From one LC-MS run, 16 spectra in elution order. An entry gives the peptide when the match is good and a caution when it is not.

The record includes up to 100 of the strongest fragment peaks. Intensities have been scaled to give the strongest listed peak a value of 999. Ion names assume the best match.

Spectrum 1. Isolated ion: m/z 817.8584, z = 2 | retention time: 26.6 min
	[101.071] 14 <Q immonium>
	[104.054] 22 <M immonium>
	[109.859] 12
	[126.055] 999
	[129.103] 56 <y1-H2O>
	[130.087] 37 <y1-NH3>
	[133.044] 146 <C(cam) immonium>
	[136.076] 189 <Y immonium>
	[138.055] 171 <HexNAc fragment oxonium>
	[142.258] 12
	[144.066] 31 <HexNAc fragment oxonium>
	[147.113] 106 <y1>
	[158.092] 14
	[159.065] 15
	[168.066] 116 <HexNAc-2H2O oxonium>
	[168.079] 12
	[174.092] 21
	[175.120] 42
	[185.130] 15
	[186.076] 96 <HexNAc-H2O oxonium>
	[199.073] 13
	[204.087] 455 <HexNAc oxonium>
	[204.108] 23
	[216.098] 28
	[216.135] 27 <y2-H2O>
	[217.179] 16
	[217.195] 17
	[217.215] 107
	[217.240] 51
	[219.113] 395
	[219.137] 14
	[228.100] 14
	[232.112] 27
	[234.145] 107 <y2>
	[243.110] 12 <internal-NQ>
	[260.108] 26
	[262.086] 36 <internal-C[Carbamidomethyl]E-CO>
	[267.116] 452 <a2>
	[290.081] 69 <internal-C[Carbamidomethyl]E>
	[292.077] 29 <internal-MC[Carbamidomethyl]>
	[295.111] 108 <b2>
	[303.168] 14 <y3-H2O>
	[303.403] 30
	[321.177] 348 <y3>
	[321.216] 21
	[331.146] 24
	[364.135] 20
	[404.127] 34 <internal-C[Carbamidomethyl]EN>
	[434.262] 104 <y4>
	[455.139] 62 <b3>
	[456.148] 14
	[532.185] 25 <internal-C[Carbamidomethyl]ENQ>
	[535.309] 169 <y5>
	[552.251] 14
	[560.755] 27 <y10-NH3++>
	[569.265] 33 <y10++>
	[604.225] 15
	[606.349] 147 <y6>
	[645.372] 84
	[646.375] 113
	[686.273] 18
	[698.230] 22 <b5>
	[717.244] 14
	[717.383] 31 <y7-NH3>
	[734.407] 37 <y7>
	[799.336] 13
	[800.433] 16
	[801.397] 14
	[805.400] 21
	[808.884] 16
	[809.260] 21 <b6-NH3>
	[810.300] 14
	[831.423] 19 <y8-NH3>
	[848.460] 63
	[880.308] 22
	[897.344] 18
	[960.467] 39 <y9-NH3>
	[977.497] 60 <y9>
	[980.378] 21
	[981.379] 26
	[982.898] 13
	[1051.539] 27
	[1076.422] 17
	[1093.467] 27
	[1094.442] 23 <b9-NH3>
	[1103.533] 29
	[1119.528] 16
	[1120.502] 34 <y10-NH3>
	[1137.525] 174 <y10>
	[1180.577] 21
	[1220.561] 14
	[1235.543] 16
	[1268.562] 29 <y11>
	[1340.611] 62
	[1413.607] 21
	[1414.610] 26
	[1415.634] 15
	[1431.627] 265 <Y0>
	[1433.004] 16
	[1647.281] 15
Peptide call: YMC[Carbamidomethyl]ENQATISSK and O-linked sugar of composition HexNAc1 (+203.079 Da), position not fixed by the fragments (prob. 0.90)

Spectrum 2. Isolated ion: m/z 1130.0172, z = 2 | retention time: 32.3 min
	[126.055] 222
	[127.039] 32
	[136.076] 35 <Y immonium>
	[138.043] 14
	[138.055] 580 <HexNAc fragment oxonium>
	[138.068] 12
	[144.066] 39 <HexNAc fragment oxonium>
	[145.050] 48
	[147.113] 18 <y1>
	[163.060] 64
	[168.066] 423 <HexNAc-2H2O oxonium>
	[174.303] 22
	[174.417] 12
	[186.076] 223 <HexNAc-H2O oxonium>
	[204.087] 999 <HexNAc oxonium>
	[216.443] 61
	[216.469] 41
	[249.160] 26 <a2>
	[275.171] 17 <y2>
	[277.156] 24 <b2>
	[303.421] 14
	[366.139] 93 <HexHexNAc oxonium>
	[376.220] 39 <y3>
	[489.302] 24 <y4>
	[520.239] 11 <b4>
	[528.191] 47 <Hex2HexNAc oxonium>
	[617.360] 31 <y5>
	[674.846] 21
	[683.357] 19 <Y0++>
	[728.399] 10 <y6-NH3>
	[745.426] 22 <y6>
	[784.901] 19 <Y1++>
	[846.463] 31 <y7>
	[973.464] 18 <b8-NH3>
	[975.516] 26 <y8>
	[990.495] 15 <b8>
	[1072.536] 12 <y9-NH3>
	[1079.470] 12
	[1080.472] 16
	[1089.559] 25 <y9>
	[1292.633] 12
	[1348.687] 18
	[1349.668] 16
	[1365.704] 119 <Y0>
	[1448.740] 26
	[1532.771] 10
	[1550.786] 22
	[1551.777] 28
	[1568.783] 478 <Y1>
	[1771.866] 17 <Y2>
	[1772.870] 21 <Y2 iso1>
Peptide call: YLN[Glycan:HexNAc2Hex3]ETQQLTQK at M+1 (prob. 0.90)
Explained intensity: 83%
Organism: Mus musculus
Order not shown by the fragments: Y1-L2

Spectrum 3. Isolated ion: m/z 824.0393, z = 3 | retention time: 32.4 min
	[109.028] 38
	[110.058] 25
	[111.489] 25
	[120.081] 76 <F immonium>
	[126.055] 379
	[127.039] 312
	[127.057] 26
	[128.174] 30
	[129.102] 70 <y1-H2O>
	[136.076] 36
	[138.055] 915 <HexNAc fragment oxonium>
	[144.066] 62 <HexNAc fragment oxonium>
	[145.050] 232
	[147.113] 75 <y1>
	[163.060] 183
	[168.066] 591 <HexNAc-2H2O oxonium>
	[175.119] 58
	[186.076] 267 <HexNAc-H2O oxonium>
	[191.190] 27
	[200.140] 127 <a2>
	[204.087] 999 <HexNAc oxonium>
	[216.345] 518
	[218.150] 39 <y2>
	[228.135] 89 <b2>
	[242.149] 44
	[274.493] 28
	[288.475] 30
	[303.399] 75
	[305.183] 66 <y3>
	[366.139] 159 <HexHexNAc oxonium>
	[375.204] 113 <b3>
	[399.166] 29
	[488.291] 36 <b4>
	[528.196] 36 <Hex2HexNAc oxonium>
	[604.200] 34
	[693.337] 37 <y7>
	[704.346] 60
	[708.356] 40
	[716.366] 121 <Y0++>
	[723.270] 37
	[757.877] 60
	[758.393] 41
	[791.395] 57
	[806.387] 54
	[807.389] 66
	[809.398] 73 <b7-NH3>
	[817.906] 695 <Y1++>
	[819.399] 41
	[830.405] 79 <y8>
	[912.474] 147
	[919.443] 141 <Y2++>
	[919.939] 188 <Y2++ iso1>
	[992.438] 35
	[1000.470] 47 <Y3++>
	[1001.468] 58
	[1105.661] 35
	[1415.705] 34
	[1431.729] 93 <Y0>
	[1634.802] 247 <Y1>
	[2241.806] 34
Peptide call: NLFLNHSETASAK with an N-glycan of about 1038 Da, composition not settled (prob. 0.90)

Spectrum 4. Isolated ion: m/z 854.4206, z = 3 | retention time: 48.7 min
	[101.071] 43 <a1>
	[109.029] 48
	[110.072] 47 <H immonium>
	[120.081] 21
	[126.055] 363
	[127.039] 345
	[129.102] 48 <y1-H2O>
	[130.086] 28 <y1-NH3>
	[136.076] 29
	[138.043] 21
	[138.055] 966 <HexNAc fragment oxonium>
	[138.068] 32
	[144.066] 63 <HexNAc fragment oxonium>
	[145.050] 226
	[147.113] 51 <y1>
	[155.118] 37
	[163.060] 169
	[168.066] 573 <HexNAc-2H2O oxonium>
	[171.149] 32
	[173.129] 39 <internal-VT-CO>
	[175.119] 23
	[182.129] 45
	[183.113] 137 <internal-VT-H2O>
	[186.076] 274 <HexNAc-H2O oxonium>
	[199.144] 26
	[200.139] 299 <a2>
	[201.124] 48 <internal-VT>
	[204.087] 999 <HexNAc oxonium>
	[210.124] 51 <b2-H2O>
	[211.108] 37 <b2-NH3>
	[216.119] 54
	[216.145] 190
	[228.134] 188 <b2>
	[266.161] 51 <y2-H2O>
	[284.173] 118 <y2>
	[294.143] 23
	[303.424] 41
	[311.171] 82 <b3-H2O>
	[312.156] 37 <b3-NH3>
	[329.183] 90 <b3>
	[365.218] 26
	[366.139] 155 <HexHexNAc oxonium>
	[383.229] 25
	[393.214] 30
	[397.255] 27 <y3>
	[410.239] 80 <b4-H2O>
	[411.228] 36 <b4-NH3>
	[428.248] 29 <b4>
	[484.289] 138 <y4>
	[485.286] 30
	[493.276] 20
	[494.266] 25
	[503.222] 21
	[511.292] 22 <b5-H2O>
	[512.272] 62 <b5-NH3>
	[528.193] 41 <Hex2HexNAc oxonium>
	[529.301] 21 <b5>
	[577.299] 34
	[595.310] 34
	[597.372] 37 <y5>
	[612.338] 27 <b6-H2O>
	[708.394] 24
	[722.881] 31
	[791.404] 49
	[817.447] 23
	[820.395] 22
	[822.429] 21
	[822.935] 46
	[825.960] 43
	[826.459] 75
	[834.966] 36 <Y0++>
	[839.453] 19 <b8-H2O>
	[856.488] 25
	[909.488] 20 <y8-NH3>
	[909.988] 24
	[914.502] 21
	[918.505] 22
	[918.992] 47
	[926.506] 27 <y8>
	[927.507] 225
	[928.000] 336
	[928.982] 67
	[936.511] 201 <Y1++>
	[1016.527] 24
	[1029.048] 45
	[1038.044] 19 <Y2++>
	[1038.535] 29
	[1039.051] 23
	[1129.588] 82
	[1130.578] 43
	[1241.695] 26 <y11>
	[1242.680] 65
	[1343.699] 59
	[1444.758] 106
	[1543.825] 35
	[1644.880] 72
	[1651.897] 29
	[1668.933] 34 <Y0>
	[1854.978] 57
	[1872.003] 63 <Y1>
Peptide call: QVTVTTLNTN[Glycan:HexNAc2Hex3]ISIHK (prob. 0.90)
Explained intensity: 59%
Organism: Mus musculus
Order not shown by the fragments: Q1-V2, T6-L7, N8-N10

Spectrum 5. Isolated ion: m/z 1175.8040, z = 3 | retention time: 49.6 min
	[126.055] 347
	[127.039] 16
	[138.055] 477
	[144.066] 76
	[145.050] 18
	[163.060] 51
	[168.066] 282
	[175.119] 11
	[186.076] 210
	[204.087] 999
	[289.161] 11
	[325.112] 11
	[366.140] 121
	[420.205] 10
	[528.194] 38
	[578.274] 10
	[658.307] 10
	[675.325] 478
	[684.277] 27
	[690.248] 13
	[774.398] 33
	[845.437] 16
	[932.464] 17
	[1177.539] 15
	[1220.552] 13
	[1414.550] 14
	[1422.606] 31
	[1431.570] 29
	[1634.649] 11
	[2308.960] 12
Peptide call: no peptide assigned

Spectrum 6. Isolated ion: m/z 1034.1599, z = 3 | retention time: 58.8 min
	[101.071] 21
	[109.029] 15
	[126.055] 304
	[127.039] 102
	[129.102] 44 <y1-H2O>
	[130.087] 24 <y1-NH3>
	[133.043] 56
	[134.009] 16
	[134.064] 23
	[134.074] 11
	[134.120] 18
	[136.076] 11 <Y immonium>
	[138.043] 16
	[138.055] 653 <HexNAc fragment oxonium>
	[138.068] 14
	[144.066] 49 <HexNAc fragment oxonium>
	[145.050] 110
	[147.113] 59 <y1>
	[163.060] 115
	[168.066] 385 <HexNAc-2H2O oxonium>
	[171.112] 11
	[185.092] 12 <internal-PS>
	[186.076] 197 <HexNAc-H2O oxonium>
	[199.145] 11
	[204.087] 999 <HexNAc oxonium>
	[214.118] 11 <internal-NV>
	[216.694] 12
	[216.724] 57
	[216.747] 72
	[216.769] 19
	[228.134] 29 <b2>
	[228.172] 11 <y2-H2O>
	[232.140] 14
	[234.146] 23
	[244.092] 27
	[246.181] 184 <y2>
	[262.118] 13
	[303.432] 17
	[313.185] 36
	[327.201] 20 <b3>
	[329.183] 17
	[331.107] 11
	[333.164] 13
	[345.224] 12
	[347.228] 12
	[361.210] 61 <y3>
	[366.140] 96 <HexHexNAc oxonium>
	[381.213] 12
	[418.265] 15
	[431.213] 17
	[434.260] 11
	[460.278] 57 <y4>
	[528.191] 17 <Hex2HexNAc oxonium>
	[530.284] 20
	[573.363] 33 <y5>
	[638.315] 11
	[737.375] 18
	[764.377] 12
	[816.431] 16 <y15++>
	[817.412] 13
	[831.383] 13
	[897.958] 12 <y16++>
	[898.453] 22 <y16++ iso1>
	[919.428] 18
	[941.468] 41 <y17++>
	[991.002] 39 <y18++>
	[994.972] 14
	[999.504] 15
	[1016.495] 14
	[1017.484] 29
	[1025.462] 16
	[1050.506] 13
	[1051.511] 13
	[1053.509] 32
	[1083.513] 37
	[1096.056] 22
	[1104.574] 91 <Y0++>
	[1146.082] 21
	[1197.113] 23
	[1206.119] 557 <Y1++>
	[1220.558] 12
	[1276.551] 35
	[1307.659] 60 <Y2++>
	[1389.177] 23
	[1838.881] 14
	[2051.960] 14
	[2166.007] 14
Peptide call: IN[Glycan:HexNAc2Hex3]VSYTGERPSSNMVIVDVK (prob. 0.90)
Explained intensity: 69%
Organism: Mus musculus
Order not shown by the fragments: I1-N2, T6-V15

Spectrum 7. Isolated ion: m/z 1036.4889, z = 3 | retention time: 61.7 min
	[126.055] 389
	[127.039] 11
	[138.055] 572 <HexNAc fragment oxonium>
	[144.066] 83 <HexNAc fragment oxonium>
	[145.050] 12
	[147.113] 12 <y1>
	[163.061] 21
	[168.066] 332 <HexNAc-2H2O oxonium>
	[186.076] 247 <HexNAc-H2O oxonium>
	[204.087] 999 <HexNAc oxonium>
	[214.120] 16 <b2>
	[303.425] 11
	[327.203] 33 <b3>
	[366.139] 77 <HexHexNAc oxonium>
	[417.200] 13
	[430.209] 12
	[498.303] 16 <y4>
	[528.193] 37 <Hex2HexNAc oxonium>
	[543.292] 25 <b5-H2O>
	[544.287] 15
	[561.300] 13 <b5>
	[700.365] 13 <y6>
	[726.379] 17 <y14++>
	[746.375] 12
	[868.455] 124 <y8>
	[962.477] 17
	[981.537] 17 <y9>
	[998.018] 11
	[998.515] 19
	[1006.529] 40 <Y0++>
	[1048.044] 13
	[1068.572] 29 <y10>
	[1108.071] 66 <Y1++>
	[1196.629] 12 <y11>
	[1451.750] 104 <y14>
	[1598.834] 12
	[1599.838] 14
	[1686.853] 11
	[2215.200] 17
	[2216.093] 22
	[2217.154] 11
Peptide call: VN[Glycan:HexNAc3Hex3]LSFPSAQSLPASDTHLK (prob. 0.90)
Explained intensity: 82%
Organism: Mus musculus
Order not shown by the fragments: V1-N2, S4-F5, P6-A8, P12-A13, S14-D15, T16-L18

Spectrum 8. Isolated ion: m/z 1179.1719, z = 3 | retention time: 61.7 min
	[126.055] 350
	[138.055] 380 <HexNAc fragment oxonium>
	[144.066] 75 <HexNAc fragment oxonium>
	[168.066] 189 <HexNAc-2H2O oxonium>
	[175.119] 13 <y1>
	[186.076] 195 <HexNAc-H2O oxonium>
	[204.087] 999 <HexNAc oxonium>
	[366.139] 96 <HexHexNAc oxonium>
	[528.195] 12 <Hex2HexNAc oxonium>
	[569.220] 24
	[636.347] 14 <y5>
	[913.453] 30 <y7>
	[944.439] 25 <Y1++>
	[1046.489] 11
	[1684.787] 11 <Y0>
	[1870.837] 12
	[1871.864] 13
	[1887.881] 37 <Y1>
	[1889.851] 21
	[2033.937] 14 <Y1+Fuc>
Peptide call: QADNETINYSNFLR, carrying an N-glycan of composition HexNAc6Hex3Fuc1 (+1850.693 Da) at an undetermined site (prob. 0.90)

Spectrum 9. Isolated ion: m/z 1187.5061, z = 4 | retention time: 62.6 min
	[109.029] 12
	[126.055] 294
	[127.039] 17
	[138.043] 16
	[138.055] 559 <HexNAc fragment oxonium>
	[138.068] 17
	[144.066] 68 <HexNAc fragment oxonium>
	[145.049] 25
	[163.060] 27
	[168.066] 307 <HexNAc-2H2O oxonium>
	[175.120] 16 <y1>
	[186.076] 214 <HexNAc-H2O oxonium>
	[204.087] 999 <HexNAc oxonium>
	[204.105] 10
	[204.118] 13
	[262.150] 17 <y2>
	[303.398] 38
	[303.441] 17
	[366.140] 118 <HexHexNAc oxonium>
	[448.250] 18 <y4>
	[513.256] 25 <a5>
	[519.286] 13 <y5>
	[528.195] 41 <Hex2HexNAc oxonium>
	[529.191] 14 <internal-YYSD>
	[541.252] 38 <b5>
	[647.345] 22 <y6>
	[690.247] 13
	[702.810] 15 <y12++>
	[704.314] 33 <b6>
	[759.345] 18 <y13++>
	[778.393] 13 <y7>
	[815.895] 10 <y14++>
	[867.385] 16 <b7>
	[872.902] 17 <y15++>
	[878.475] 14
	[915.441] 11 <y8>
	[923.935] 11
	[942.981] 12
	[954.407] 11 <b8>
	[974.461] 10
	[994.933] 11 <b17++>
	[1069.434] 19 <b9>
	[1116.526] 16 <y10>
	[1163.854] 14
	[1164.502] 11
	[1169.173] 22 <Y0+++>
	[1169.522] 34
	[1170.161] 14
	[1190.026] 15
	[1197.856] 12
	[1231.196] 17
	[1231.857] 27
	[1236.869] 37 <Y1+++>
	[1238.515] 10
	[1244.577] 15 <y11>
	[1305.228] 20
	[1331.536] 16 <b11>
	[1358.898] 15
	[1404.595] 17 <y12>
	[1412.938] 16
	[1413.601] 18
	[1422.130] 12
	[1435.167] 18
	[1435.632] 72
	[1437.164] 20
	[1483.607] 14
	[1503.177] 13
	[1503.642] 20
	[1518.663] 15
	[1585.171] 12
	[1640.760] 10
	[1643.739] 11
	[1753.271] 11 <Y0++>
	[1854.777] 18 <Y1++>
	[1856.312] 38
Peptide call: GFQAHYYSDFDNNTTNLLC[Carbamidomethyl]QSNHMQASVSR, glycosylated (about 1241 Da of glycan, composition uncertain) (prob. 0.90)

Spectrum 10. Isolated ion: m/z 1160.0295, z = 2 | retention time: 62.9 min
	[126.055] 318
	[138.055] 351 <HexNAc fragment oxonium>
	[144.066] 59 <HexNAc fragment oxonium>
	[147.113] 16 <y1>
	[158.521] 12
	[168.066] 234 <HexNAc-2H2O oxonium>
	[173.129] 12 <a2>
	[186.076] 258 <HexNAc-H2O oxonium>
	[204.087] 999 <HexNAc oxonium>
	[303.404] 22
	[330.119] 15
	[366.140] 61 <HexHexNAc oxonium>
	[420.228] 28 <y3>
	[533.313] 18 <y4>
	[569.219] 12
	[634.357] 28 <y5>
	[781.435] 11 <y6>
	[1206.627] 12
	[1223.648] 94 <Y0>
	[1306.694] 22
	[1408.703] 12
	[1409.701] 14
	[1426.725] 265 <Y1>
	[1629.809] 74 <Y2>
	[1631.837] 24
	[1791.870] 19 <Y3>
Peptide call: SLQN[Glycan:HexNAc3Hex3]FTLC[Carbamidomethyl]IK (prob. 0.90)
Explained intensity: 84%
Organism: Mus musculus
Order not shown by the fragments: S1-N4, C8-I9

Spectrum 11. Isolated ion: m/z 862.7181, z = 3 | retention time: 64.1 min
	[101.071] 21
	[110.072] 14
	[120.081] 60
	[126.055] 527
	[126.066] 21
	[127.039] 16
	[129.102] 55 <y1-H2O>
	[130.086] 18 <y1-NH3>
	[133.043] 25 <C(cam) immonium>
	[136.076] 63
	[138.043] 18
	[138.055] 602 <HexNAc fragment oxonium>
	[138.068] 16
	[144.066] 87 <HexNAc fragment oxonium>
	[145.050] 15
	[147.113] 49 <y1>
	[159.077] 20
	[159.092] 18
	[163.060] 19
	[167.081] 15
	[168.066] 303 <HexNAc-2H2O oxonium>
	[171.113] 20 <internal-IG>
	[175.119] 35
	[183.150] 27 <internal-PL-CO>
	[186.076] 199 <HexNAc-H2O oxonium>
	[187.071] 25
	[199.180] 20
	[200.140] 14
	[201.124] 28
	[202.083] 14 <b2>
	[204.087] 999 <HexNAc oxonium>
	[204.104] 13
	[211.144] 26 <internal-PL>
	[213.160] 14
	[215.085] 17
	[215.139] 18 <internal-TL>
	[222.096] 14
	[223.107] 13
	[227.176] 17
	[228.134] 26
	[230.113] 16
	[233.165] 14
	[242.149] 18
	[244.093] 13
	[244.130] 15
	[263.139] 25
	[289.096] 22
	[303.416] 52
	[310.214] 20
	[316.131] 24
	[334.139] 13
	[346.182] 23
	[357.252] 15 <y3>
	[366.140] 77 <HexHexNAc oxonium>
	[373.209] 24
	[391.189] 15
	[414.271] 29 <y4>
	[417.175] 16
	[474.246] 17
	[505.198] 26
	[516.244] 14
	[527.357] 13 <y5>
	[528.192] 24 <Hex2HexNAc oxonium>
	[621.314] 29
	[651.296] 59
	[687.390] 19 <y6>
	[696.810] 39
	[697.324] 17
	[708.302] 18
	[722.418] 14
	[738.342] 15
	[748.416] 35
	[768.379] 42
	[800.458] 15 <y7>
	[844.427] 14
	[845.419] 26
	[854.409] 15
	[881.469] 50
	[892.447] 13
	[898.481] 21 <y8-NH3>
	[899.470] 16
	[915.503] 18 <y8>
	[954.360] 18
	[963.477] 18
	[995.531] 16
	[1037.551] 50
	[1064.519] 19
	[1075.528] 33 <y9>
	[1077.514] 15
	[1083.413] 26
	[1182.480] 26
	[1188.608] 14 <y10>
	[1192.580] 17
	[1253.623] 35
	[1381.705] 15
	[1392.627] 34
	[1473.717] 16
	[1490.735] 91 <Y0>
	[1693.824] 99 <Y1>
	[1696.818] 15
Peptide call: N[Glycan:HexNAc3Hex3]STLC[Carbamidomethyl]DLC[Carbamidomethyl]IGPLK (prob. 0.90)
Explained intensity: 57%
Order not shown by the fragments: N1-S2, P11-L12

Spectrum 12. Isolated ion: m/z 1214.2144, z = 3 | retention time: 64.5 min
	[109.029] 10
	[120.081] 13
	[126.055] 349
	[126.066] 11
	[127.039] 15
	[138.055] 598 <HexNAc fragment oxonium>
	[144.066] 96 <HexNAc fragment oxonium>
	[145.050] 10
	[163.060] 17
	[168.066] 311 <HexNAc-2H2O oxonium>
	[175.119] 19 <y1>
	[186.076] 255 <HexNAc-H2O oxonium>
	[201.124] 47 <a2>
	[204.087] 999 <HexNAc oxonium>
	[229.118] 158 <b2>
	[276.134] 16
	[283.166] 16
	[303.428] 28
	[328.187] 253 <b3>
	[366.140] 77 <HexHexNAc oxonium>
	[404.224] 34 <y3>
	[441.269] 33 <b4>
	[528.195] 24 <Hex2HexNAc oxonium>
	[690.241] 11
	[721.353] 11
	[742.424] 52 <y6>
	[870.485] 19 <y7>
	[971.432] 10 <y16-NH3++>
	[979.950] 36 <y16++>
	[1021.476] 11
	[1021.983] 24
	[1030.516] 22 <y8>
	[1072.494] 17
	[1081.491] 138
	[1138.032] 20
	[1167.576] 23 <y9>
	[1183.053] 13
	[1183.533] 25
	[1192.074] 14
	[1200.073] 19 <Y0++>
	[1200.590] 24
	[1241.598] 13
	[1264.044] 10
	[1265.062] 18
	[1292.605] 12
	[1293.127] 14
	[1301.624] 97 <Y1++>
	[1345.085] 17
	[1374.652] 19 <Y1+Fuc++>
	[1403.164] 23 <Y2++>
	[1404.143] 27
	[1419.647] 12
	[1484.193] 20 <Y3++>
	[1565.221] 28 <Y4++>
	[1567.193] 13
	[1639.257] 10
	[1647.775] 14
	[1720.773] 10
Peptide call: DLVIPGWN[Glycan:HexNAc3Hex3Fuc1]SSYHC[Carbamidomethyl]QPQITQR (prob. 0.90)
Explained intensity: 77%
Organism: Mus musculus
Order not shown by the fragments: D1-L2, P5-Y11, P15-I17, T18-Q19

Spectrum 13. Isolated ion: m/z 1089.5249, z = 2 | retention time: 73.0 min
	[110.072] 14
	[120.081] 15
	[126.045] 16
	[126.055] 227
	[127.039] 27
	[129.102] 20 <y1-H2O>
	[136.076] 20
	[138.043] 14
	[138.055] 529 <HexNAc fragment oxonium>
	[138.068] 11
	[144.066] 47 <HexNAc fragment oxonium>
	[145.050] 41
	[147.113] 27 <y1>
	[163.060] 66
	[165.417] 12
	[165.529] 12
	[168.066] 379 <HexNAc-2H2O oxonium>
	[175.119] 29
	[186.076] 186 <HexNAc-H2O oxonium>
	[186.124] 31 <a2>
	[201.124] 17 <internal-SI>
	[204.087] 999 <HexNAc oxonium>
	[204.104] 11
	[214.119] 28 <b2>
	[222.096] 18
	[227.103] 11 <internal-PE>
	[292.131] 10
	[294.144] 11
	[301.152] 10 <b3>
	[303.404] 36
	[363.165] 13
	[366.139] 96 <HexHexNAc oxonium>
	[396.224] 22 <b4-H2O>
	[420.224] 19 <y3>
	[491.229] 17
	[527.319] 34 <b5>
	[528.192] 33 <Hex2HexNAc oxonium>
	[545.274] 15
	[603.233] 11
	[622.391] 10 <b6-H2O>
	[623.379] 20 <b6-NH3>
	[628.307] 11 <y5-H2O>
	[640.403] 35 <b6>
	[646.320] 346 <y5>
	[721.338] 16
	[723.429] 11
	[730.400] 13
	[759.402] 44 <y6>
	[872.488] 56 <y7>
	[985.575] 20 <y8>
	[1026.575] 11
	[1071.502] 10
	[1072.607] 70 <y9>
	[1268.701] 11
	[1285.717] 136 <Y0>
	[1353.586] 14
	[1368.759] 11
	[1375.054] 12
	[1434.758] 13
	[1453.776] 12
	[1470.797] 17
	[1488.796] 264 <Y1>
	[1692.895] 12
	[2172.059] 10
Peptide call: N[Glycan:HexNAc2Hex3]VSILIPESWK (prob. 0.90)
Explained intensity: 81%
Order not shown by the fragments: N1-V2, P7-E8, S9-W10

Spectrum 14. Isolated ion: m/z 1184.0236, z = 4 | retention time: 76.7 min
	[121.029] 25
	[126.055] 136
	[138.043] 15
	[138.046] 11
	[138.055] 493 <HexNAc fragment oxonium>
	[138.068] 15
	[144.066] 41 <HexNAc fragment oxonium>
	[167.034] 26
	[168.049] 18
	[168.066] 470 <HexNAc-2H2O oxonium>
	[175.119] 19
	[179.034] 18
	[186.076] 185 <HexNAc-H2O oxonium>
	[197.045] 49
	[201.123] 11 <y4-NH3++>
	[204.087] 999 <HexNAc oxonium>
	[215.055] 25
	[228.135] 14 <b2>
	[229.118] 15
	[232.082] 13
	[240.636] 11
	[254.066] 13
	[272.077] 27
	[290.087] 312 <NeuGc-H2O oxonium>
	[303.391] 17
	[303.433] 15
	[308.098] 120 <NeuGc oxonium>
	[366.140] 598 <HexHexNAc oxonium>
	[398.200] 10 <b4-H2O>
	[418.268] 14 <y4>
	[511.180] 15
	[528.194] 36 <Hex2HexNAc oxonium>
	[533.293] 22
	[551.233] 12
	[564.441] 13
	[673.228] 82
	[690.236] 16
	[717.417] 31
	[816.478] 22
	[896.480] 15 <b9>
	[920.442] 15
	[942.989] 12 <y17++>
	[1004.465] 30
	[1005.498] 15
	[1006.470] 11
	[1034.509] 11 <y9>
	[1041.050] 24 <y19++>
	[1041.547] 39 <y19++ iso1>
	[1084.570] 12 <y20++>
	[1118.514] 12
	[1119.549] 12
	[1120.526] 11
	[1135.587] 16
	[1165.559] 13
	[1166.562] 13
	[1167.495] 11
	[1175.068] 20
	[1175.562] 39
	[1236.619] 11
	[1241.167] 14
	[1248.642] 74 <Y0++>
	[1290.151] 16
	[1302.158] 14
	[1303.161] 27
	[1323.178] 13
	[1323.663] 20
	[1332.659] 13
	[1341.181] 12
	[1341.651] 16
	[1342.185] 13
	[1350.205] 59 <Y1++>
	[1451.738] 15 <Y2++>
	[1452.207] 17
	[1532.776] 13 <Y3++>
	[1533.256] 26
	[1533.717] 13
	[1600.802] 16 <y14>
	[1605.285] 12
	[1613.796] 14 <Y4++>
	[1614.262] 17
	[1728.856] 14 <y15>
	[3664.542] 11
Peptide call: N[Glycan:HexNAc4Hex5NeuGc2]LTSPVGVQPILNEHTFC[Carbamidomethyl]AGLTK (prob. 0.90)
Explained intensity: 76%
Organism: Mus musculus
Order not shown by the fragments: N1-L2, P5-V6, G7-V8, P10-E14, H15-A19, G20-K23

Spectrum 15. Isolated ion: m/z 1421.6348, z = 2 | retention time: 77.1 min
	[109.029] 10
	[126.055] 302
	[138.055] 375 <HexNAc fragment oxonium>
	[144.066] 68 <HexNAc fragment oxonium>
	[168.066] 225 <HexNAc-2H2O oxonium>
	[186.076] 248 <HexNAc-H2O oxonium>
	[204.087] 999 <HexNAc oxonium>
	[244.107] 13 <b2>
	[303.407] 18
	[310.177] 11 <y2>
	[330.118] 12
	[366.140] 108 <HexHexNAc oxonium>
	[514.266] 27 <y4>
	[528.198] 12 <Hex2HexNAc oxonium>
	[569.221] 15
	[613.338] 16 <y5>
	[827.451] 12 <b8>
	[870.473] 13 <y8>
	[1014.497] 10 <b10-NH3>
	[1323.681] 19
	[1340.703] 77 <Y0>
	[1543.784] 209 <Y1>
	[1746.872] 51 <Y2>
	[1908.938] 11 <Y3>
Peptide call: GWLN[Glycan:HexNAc5Hex3]GSLVGFYK (prob. 0.90)
Explained intensity: 87%
Organism: Mus musculus
Order not shown by the fragments: G1-W2, L3-N4, G5-L7, G9-F10, Y11-K12

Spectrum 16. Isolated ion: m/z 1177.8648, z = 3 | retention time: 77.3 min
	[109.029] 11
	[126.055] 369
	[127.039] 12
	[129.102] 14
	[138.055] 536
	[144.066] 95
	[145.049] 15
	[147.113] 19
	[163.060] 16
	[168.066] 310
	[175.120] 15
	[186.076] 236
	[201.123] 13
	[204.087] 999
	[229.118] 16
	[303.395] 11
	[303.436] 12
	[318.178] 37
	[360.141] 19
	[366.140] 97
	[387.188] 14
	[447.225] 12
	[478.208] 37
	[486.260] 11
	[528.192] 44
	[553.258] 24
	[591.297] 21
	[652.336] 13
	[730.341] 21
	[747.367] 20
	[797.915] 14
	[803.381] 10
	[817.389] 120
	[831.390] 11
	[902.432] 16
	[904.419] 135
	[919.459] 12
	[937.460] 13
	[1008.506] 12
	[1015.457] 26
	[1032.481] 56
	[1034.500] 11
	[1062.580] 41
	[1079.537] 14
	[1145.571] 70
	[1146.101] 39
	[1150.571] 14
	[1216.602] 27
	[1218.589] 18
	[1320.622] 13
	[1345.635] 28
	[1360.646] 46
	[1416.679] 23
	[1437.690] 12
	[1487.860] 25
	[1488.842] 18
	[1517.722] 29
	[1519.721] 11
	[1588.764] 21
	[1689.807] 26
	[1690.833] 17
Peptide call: not identified

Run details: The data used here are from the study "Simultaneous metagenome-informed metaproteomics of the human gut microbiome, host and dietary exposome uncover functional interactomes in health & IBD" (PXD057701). The study covers Homo sapiens and Mus musculus. Proteins were subjected to digestion with trypsin. Frag. method: HCD.